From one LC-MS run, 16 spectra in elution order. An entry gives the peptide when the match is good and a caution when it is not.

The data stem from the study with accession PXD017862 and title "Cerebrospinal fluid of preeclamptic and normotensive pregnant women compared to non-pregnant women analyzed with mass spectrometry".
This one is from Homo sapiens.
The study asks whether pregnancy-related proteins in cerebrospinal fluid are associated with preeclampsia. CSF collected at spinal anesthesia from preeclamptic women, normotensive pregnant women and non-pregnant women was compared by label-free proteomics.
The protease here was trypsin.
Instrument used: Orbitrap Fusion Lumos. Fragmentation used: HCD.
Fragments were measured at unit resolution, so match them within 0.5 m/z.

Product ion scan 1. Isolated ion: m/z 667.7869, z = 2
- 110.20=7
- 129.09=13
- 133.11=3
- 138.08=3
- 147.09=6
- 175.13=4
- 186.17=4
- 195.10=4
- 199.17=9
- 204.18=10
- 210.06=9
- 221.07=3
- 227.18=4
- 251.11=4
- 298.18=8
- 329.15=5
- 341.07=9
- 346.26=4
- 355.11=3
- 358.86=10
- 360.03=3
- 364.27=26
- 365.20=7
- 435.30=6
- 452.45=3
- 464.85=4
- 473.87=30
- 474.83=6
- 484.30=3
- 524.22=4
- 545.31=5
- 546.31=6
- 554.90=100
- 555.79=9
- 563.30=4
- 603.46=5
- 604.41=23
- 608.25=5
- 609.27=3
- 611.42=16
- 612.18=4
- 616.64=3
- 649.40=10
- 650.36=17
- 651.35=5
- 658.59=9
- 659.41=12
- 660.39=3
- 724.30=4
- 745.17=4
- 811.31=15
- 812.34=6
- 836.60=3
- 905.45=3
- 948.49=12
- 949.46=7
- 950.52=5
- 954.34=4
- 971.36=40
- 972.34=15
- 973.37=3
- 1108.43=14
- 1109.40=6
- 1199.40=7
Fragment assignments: 554.90: y9^2+ | 971.36: y8 | 364.27: b3 or y3 | 611.42: b5 or y10^2+ | 972.34: y8 iso1 | 811.31: y7 | 1108.43: y9 | 129.09: y1-H2O | 204.18: y2 | 658.59: parent-H2O^2+ | 199.17: a2 | 110.20: Imm-H | 435.30: y4 | 1109.40: y9 iso1 | 812.34: y7 iso1 | 147.09: y1 | 186.17: y2-H2O | 227.18: b2 | 724.30: y6 | 524.22: b4
Sequences that fit:
1. ILHC[+57.0215]SC[+57.0215]Q[+0.9840]AC[+57.0215]GK (50%)
2. none of these (50%)
Observed mass: 1333.559 Da

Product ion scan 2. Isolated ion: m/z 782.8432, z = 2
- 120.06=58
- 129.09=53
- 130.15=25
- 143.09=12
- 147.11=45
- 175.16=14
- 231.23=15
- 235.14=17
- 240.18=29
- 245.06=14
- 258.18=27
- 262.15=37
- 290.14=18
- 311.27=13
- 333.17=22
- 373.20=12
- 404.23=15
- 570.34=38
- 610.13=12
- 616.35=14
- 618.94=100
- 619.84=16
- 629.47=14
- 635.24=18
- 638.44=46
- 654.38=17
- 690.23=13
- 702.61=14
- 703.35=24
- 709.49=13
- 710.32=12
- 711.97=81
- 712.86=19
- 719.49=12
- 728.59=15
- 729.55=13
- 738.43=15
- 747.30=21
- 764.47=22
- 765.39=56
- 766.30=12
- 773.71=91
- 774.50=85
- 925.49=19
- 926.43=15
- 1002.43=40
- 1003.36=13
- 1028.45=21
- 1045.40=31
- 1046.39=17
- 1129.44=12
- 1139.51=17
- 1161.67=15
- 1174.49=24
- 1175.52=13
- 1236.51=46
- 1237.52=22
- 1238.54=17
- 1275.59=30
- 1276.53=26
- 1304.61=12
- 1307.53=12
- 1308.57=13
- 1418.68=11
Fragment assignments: 773.71: parent-H2O^2+ | 129.09: y1-H2O | 147.11: y1 | 262.15: y2 | 1275.59: a10 | 240.18: b2-H2O | 258.18: b2 | 1174.49: b9 | 764.47: y6 | 747.30: y6-NH3 | 635.24: y5 | 654.38: b5-H2O or y10^2+ | 245.06: y2-NH3 | 1175.52: b9 iso1 | 373.20: y3-H2O | 1307.53: y10 | 1418.68: b11
Sequences that fit:
1. EQEREEQ[+0.9840]LMEDK (95%)
Formula: C62H101N17O28S; Theoretical neutral mass: 1563.6723 Da; Precursor mass error: -0.3 ppm; Cleavages seen: 6 of 11; Observed mass: 1563.672 Da

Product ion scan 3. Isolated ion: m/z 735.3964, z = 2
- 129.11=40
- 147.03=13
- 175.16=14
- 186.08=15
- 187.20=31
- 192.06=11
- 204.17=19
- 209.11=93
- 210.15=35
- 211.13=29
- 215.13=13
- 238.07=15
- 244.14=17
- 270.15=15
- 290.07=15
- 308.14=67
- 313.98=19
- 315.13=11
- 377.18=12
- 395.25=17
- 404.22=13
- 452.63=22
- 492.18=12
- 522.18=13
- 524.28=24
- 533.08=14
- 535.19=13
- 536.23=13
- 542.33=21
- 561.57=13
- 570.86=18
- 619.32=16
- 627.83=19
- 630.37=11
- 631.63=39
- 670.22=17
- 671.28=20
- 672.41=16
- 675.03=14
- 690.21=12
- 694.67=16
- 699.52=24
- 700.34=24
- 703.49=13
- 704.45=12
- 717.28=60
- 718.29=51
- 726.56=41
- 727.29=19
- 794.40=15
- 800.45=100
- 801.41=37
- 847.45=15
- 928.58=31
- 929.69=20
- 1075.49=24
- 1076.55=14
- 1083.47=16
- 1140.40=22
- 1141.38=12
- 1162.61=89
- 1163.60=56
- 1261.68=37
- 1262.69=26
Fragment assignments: 800.45: y7 | 209.11: b2 | 1162.61: y10 | 308.14: b3 | 1163.60: y10 iso1 | 726.56: parent-H2O^2+ | 631.63: y11^2+ | 1261.68: y11 | 801.41: y7 iso1 | 928.58: y8 | 1262.69: y11 iso1 | 524.28: b5-H2O | 1075.49: y9 | 542.33: b5 | 929.69: y8 iso1 | 670.22: b6 | 395.25: b4 | 290.07: b3-H2O | 175.16: y1 | 1076.55: y9 iso1 | 703.49: y6 | 377.18: b4-H2O
Sequences that fit:
1. AHVSFKPTVAQQ[+0.9840]R (55%)
2. AHVSFKPTVAQ[+0.9840]QR (40%)
Too few site-determining ions to place the modification firmly.
Observed mass: 1468.778 Da

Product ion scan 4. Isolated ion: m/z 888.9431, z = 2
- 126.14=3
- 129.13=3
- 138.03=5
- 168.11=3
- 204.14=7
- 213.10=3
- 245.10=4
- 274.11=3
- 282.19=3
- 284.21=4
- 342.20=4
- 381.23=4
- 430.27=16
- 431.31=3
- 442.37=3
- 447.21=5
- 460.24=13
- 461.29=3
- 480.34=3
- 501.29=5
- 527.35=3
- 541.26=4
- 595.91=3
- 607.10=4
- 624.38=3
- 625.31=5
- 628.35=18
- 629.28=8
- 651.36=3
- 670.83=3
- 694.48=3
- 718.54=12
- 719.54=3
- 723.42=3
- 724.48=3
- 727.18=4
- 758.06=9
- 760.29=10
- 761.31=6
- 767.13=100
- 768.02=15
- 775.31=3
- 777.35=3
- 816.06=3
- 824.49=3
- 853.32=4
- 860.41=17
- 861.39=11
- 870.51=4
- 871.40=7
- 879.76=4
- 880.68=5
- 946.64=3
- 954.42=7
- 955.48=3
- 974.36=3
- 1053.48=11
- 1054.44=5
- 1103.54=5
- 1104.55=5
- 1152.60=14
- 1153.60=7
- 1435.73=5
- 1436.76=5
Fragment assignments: 767.13: y15^2+ | 430.27: y4 | 1152.60: y11 | 718.54: y14^2+ | 1053.48: y10 | 758.06: y15-H2O^2+ | 629.28: y6 | 954.42: y9 | 1153.60: y11 iso1 | 1054.44: y10 iso1 | 501.29: y5 | 1435.73: y14 | 625.31: b6 | 1436.76: y14 iso1 | 245.10: b2 | 853.32: y8 | 342.20: b3 | 955.48: y9 iso1 | 129.13: y1-H2O | 527.35: y10^2+ | 824.49: y16^2+ | 431.31: y4 iso1
Sequences that fit:
1. Q[+0.9840]DPPSVVVTSHQAPGEK (99%)
Formula: C76H121N21O28; Theoretical neutral mass: 1775.8690 Da; Precursor mass error: +1.5 ppm; Cleavages seen: 10 of 16; Observed mass: 1775.872 Da

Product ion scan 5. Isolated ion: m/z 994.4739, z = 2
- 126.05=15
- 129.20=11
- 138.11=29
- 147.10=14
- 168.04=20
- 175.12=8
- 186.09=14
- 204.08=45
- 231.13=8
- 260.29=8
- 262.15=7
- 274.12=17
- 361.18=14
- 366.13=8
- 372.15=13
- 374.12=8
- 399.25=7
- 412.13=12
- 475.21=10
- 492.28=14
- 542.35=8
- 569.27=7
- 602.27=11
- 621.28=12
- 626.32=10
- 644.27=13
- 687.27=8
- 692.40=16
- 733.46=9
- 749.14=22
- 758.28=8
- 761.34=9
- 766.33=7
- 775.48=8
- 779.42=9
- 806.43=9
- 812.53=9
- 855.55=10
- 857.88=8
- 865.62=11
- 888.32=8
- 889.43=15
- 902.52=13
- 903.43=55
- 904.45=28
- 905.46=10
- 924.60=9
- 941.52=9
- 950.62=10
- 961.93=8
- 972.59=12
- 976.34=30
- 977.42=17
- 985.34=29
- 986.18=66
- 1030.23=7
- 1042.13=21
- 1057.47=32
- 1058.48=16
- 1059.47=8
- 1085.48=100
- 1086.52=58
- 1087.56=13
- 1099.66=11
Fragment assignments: 1085.48: b10 | 1086.52: b10 iso1 | 903.43: y8 | 1057.47: a10 | 985.34: parent-H2O^2+ | 904.45: y8 iso1 | 274.12: b3 | 692.40: y12^2+ | 889.43: b8 | 492.28: y4 | 147.10: y1 | 361.18: b4 or y3 | 621.28: y5 | 1099.66: y10 | 475.21: y4-NH3 | 761.34: b7 | 806.43: y7 | 260.29: y2 | 857.88: y15^2+
Sequences that fit:
1. SGQ[+0.9840]SEDRQPVPGQQ[+0.9840]MTLK (75%)
2. SGQ[+0.9840]SEDRQPVPGQ[+0.9840]QMTLK (20%)
Too few site-determining ions to place the modification firmly.
Observed mass: 1986.933 Da

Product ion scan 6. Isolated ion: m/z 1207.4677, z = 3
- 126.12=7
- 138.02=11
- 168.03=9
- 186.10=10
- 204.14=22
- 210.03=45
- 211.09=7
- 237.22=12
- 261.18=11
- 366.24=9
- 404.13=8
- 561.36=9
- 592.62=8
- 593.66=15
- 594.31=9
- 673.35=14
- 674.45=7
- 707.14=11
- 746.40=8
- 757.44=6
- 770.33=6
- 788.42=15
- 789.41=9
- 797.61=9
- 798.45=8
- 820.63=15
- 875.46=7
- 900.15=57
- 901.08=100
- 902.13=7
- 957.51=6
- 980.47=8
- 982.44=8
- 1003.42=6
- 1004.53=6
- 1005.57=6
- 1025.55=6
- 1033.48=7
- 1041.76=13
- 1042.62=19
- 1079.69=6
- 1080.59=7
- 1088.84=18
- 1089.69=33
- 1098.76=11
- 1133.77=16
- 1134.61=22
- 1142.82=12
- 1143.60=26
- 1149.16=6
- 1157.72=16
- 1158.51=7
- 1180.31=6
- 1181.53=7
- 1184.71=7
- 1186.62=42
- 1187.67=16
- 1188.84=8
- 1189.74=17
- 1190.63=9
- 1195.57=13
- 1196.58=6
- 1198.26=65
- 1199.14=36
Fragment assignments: 261.18: y2 | 561.36: y5 | 746.40: y7 | 875.46: y8 | 1004.53: y9
Sequences that fit:
1. M[+15.9949]QEDEFDQGNQEQEDN[+0.9840]SNAEMEEENASNVNK as its M+1 isotope (45%)
2. M[+15.9949]QEDEFDQGNQEQ[+0.9840]EDNSNAEMEEENASNVNK as its M+1 isotope (10%)
3. none of these (45%)
Observed mass: 3619.381 Da (M+1 peak)

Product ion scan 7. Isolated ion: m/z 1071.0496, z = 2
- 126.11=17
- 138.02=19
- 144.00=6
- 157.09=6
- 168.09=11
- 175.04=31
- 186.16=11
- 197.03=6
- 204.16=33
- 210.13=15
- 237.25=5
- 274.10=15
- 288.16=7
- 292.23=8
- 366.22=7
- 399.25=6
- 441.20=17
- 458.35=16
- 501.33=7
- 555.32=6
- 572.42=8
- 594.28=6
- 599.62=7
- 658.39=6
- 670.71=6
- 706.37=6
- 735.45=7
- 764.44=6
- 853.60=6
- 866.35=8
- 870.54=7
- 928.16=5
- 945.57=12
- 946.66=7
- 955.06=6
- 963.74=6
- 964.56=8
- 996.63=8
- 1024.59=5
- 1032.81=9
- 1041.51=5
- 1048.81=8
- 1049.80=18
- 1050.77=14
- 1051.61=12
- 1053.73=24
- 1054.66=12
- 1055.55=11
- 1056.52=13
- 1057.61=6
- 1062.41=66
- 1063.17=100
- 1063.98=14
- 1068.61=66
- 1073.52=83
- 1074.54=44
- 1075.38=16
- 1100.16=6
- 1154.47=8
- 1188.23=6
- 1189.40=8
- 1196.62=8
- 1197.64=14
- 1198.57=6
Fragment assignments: 1073.52: y9 | 1068.61: b9 | 1062.41: parent-H2O^2+ | 1074.54: y9 iso1 | 175.04: y1 | 441.20: y4-NH3 | 458.35: y4 | 1056.52: y9-NH3 | 945.57: y8 | 186.16: a2 | 964.56: y16^2+ | 1196.62: b10 | 572.42: y5 | 735.45: y6 | 946.66: y8 iso1 | 1057.61: y9-NH3 iso1 | 157.09: y1-H2O | 555.32: y5-NH3 | 197.03: b2-NH3 | 594.28: b5-NH3 | 706.37: b6-H2O
Sequences that fit:
1. RGHLFLQTDQPIYNPGQ[+0.9840]R (85%)
2. none of these (15%)
Formula: C95H145N29O28; Theoretical neutral mass: 2140.0814 Da; Precursor mass error: +1.5 ppm; Cleavages seen: 7 of 17; Observed mass: 2140.085 Da

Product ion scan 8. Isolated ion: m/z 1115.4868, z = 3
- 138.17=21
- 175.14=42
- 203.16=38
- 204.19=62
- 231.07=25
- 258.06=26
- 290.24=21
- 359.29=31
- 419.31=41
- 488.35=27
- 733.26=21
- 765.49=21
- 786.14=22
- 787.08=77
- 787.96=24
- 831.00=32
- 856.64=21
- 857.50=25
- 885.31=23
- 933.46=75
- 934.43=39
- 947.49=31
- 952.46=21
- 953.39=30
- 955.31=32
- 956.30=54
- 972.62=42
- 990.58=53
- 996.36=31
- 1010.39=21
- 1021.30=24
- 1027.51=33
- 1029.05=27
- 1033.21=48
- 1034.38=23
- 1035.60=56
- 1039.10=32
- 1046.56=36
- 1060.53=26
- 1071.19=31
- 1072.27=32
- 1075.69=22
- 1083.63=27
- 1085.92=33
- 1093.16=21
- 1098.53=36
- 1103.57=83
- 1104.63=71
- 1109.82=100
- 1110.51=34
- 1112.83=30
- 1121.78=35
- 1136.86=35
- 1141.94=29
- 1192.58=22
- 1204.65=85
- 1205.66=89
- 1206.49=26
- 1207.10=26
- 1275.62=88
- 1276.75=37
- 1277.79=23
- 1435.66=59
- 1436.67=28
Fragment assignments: 1109.82: parent-H2O^3+ | 1275.62: y12 | 1204.65: y11 | 1103.57: y10 | 787.08: y14^2+ | 933.46: y8 | 1104.63: y10 iso1 | 1435.66: y13 | 1035.60: b16^2+ | 175.14: y1 | 972.62: y17^2+ | 419.31: y3 | 934.43: y8 iso1 | 203.16: a2 | 1276.75: y12 iso1 | 1046.56: y9 | 1136.86: y20^2+ | 1121.78: b18^2+ | 955.31: b15^2+ | 1039.10: y26^3+ | 1071.19: b17^2+ | 359.29: b3 | 996.36: y25^3+ | 953.39: y24^3+ | 1112.83: b18-H2O^2+ or b18-NH3^2+ | 1436.67: y13 iso1 | 1029.05: y18^2+ | 488.35: b4 | 231.07: b2 | 1093.16: y19^2+ | 290.24: y2 | 733.26: y6
Sequences that fit:
1. MVQEQC[+57.0215]C[+57.0215]HSQLEELHC[+57.0215]ATGISLANEQ[+0.9840]DR (90%)
2. MVQEQC[+57.0215]C[+57.0215]HSQLEELHC[+57.0215]ATGISLAN[+0.9840]EQDR (10%)
Too few site-determining ions to place the modification firmly.
Formula: C133H214N42O51S4; Theoretical neutral mass: 3343.4326 Da; Precursor mass error: +1.8 ppm; Cleavages seen: 18 of 27; Observed mass: 3343.439 Da

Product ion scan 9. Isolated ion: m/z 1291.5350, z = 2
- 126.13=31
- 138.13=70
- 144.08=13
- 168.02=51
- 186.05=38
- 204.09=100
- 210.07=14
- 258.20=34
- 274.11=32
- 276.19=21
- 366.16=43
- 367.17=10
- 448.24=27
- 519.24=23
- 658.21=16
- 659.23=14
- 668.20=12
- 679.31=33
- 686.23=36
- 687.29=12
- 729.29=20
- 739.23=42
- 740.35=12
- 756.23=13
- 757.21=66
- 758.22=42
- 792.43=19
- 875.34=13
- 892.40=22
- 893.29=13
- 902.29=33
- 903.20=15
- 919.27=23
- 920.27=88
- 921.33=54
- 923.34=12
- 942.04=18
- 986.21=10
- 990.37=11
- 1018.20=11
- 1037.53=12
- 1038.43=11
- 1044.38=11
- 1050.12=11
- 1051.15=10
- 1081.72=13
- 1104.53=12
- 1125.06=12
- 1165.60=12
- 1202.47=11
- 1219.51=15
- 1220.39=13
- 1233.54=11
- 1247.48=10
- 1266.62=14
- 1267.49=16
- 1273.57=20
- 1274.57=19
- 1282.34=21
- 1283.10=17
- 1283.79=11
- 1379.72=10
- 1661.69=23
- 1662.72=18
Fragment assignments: -
Sequences that fit: not identified
Observed mass: 2581.055 Da

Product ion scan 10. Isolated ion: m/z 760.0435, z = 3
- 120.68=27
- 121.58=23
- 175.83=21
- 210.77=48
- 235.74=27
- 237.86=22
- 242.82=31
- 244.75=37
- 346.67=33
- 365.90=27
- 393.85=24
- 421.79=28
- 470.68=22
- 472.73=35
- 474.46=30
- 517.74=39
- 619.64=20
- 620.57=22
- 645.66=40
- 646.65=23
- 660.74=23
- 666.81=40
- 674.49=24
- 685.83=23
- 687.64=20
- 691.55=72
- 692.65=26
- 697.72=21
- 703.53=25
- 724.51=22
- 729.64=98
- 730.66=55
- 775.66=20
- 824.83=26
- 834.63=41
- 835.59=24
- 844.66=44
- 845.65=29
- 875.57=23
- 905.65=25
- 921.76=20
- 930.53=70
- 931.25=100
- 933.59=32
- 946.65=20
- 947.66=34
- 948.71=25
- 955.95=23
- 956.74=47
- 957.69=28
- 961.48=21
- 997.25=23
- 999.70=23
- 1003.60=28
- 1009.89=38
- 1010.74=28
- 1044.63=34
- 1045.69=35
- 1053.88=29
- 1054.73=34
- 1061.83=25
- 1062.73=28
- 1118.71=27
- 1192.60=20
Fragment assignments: 729.64: y7 | 730.66: y7 iso1 | 844.66: y8 | 517.74: y5 | 1009.89: y19^2+ or b20^2+ | 1044.63: y10 | 845.65: y8 iso1 | 674.49: y13^2+ | 961.48: y18^2+ | 775.66: b15^2+
Sequences that fit:
1. GTTPESN[+0.9840]KDGVFSLDPDTGVIK (35%)
2. GTTPESNKDGVFSLDPDTGVIK as its M+1 isotope (10%)
3. none of these (55%)
A deamidated peptide is hard to tell from a heavier isotope of the unmodified one.
Observed mass: 2277.109 Da

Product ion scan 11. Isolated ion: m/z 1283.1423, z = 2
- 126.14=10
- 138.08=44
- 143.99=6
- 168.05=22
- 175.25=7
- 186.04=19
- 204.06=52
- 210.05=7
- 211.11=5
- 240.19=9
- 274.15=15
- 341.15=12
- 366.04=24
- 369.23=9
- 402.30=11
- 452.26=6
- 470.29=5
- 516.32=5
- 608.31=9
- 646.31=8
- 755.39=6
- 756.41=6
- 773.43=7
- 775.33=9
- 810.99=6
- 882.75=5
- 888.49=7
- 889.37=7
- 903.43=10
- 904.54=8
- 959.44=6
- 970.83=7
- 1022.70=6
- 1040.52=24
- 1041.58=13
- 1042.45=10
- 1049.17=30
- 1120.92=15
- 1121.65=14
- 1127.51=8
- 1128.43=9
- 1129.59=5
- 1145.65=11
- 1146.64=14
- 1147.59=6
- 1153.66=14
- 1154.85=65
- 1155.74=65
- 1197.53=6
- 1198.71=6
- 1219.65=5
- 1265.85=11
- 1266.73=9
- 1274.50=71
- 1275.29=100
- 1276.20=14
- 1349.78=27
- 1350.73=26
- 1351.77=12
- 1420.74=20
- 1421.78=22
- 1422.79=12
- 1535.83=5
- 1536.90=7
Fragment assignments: 1274.50: parent-H2O^2+ | 1154.85: y21^2+ | 1349.78: y12 | 1350.73: y12 iso1 | 1040.52: y9 | 1420.74: y13 | 1153.66: y10 | 1041.58: y9 iso1 | 402.30: y4 | 1145.65: b10 | 903.43: y8 | 608.31: b6-H2O | 240.19: b2-H2O | 1128.43: b10-NH3 | 775.33: y7 | 646.31: y6 | 1127.51: b10-H2O | 970.83: y17^2+ | 773.43: b7 | 175.25: y1 | 1022.70: y9-H2O | 756.41: b7-NH3 | 452.26: b4-H2O | 755.39: b7-H2O | 470.29: b4 | 1535.83: y14 | 1129.59: b10-NH3 iso1
Sequences that fit:
1. Q[+0.9840]KPDGVFQEDAPVIHQEMIGGLR (60%)
2. QKPDGVFQ[+0.9840]EDAPVIHQEMIGGLR (20%)
3. none of these (20%)
Too few site-determining ions to place the modification firmly.
Observed mass: 2564.270 Da

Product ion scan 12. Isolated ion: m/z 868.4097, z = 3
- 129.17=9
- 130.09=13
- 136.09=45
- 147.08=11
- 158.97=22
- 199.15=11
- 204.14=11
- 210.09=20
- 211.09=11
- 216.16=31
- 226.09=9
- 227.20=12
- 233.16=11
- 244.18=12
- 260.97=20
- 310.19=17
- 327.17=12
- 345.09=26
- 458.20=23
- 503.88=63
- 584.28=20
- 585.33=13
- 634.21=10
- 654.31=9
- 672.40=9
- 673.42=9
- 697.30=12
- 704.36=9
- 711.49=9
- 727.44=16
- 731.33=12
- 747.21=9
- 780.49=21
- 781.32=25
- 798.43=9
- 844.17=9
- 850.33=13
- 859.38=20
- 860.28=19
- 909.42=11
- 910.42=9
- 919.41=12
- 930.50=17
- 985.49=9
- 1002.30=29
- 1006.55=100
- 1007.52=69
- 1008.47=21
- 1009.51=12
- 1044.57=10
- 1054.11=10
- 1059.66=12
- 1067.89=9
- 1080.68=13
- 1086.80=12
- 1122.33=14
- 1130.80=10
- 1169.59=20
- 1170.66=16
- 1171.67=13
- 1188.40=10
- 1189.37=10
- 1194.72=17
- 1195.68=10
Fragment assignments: 1006.55: y9 | 1007.52: y9 iso1 | 503.88: y9^2+ | 136.09: Imm-Y | 216.16: b2 | 345.09: b3 | 458.20: b4 | 158.97: Imm-W | 780.49: y7 | 1169.59: y10 | 310.19: y2 | 1194.72: y21^2+ | 1170.66: y10 iso1 | 130.09: y1-NH3 | 327.17: b3-H2O | 909.42: y8 | 147.08: y1 | 672.40: b6 | 985.49: b9-NH3 | 798.43: b8-H2O | 654.31: b6-H2O
Sequences that fit:
1. NTEILTGSWSDQ[+0.9840]TYPEGTQAIYK (85%)
2. none of these (15%)
Formula: C115H171N27O42; Theoretical neutral mass: 2602.2075 Da; Precursor mass error: -0.1 ppm; Cleavages seen: 10 of 22; Observed mass: 2602.207 Da

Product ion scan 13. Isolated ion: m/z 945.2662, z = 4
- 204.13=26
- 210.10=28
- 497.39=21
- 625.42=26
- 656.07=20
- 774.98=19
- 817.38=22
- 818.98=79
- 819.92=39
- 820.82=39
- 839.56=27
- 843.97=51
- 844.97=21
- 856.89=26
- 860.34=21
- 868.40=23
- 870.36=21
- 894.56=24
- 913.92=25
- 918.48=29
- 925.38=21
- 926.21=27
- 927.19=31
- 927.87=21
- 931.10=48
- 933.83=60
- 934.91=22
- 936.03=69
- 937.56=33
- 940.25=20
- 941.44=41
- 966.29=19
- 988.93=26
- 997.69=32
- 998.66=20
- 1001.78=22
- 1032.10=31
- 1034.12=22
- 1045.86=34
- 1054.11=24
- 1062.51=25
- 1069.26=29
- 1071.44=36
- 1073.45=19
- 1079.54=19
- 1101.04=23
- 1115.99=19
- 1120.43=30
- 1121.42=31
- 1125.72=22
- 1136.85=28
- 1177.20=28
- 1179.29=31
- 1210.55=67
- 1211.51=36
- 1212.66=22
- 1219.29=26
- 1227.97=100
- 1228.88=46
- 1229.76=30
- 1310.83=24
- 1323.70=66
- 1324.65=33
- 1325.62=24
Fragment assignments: 1227.97: y21^2+ | 818.98: b14^2+ or y21^3+ | 1210.55: b10 | 1323.70: b11 | 933.83: y16^2+ | 1071.44: y18^2+ | 1211.51: b10 iso1 | 1324.65: b11 iso1 | 997.69: y17^2+ | 1179.29: y20^2+ | 856.89: y22^3+ | 625.42: y5 | 1310.83: y11 | 497.39: y4 | 656.07: y11^2+
Sequences that fit:
1. SRLFEFSLDDLPSEFQQVNITPSKFILKPRPK as its M+1 isotope (90%)
Formula: C175H274N44O49; Theoretical neutral mass: 3776.0301 Da; Cleavages seen: 9 of 31; Observed mass: 3777.036 Da (M+1 peak)

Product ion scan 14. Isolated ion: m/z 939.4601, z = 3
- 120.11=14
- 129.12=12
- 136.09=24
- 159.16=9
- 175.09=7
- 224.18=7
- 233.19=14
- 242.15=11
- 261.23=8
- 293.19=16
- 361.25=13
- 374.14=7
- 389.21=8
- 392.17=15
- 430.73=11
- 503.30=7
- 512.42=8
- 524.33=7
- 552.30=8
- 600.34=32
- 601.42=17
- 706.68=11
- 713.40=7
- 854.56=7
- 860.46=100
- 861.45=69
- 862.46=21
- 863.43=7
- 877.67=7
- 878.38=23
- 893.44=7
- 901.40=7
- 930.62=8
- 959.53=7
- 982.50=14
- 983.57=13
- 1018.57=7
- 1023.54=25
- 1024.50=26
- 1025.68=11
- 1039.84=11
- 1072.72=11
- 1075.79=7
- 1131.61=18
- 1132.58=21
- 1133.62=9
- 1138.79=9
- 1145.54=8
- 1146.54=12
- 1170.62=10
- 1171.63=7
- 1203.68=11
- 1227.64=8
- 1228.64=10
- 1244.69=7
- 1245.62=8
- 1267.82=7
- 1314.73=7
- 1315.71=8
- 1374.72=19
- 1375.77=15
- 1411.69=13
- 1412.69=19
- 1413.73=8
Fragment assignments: 860.46: y7 | 861.45: y7 iso1 | 600.34: y5 | 1023.54: y8 | 136.09: Imm-Y | 601.42: y5 iso1 | 120.11: Imm-F | 1411.69: y12 | 1146.54: b10 | 430.73: y7^2+ | 706.68: y12^2+ | 1228.64: b11-NH3 | 1170.62: y9 | 1138.79: y19^2+ | 1227.64: y10 | 512.42: y8^2+ | 1245.62: b11 | 524.33: b5-NH3 | 1018.57: b18-H2O^2+ | 854.56: b8 | 1314.73: y11 | 503.30: y4 | 713.40: a7 | 175.09: y1 | 1171.63: y9 iso1
Sequences that fit:
1. LLQEGQ[+0.9840]ALEYVC[+57.0215]PSGFYPYPVQTR (45%)
2. LLQ[+0.9840]EGQALEYVC[+57.0215]PSGFYPYPVQTR (40%)
Too few site-determining ions to place the modification firmly.
Observed mass: 2815.358 Da

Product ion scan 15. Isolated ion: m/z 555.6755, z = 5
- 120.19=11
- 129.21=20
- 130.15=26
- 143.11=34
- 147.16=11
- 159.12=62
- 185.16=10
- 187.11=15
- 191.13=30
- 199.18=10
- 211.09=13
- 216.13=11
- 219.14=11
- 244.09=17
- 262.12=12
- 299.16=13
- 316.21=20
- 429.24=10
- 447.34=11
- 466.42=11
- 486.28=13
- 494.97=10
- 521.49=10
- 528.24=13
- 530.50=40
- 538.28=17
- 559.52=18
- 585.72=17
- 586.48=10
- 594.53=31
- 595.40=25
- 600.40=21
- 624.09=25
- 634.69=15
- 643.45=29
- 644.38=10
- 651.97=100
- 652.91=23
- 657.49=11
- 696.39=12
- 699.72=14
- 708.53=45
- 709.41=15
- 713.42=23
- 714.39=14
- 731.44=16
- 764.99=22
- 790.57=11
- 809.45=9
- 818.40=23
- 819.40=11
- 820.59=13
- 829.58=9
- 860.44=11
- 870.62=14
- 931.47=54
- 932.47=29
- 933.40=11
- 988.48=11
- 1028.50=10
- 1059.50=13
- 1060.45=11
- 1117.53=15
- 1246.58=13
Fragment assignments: 651.97: y11^2+ | 159.12: Imm-W | 931.47: b9 | 708.53: y12^2+ | 530.50: y9^2+ | 594.53: y5 | 191.13: a2 | 932.47: b9 iso1 | 130.15: y1-NH3 | 624.09: b11^2+ | 713.42: y6-H2O | 818.40: b8 | 764.99: y13^2+ | 129.21: y1-H2O | 559.52: b10^2+ | 244.09: y2-H2O | 731.44: y6 | 1117.53: b10 | 714.39: y6-H2O iso1 | 1059.50: y9 | 1246.58: b11 | 262.12: y2 | 447.34: y4 | 120.19: Imm-F | 147.16: y1 | 819.40: b8 iso1 | 988.48: y8 | 1060.45: y9 iso1 | 860.44: y7 | 219.14: b2 | 466.42: b9^2+ | 429.24: y4-H2O | 494.97: y8^2+ | 829.58: y14^2+
Sequences that fit:
1. SMGGKEDLIWELLNQ[+0.9840]AQEHFGKDK (50%)
2. SMGGKEDLIWELLN[+0.9840]QAQEHFGKDK (40%)
3. SMGGKEDLIWELLNQAQ[+0.9840]EHFGKDK (5%)
Too few site-determining ions to place the modification firmly.
Observed mass: 2773.341 Da

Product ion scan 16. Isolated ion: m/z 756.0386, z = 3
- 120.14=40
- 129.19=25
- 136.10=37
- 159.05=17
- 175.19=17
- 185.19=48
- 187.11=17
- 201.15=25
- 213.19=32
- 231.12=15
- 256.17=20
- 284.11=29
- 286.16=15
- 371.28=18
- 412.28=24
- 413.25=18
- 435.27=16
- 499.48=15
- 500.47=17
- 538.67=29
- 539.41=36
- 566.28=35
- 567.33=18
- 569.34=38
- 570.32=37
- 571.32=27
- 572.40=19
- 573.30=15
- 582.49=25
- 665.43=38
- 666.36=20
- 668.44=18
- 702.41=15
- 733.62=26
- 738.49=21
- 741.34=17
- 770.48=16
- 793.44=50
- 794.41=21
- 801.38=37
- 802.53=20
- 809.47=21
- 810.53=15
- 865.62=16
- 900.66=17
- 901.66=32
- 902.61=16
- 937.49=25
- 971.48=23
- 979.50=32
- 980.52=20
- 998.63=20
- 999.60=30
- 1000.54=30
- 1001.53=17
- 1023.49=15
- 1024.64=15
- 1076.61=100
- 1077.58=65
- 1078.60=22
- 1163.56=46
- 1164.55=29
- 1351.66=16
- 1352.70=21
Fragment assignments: 1076.61: y8 | 1077.58: y8 iso1 | 793.44: y6 | 185.19: a2 | 1163.56: y9 | 120.14: Imm-F | 665.43: y5 | 801.38: b8 | 566.28: y4 | 213.19: b2 | 979.50: y7 | 1164.55: y9 iso1 | 582.49: y9^2+ | 971.48: b10 | 794.41: y6 iso1 | 980.52: y7 iso1 | 666.36: y5 iso1 | 802.53: b8 iso1 | 371.28: a4 | 159.05: Imm-W | 175.19: y1 | 1351.66: y11 | 435.27: y3
Sequences that fit:
1. IVEGSDAEIGMSPWQVMLFR as its M+1 isotope (90%)
Formula: C101H157N25O30S2; Theoretical neutral mass: 2264.0970 Da; Cleavages seen: 12 of 19; Observed mass: 2265.094 Da (M+1 peak)